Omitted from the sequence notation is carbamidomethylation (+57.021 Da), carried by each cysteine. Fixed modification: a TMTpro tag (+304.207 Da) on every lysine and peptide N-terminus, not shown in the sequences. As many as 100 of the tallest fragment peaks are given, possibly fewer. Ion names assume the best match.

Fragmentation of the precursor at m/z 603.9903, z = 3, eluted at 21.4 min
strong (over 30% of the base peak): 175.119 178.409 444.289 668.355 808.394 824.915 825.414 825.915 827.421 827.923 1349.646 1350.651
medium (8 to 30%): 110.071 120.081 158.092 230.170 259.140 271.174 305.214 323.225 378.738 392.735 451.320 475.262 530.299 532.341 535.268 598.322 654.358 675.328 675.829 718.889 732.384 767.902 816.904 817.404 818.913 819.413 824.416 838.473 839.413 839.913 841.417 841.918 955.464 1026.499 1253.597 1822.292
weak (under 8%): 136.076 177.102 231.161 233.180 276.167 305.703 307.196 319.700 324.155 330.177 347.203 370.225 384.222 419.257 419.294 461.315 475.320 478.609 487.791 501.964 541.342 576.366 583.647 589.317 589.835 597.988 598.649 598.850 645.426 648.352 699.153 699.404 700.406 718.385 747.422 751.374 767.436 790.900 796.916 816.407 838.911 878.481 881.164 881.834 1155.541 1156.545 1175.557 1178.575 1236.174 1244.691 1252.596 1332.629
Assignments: 175.119 y1, 276.167 y2, 347.203 y3, 475.262 y4, 751.374 y6, 808.394 y7, 955.464 y8, 1026.499 y9, 1155.541 y10, 1252.596 y11, 1349.646 y12, 675.328 y12^2, 461.315 b1, 231.161 b1^2, 392.735 b4^2, 530.299 b7^2, 668.355 b9^2, 732.384 b10^2, 767.902 b11^2, 158.092 y1-NH3, 259.140 y2-NH3, 330.177 y3-NH3, 1332.629 y12-NH3, 541.342 b2-NH3, 271.174 b2-NH3^2, 319.700 b3-NH3^2, 767.436 b4-NH3, 384.222 b4-NH3^2, 838.473 b5-NH3, 597.988 parent-H2O^3, 324.155 PPE internal, 120.081 imm F, 305.214 intact tag, 598.322 parent-H2O^3 isotope, 675.829 y12^2 isotope, 1156.545 y10 isotope, 1253.597 y11 isotope, 1350.651 y12 isotope
Candidate: RPPEAFGFEQATR, very strong, 99%
Mass error: -0.2 ppm
From protein: Lysine-specific demethylase 5C (KDM5C, P41229)
Residues: 378-390
Observed mass: 1808.949 Da
Order taken from the database: F8-E9

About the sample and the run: Sample species: Homo sapiens. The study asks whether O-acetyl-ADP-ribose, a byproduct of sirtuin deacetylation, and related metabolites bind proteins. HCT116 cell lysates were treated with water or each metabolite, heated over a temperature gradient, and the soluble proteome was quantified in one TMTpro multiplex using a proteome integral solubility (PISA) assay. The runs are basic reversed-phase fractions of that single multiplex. Conditions of this sample: strain: HCT116; material: cell lysate; extract: soluble fraction after 48-58 °C heat gradient; multiplexed treatments: water control, O-acetyl-ADP-ribose, ADP-ribose, nicotinamide, NAD, AMP (1 mM each). Digestion enzyme: trypsin. Instrument = Orbitrap Fusion Lumos; fragmentation = HCD.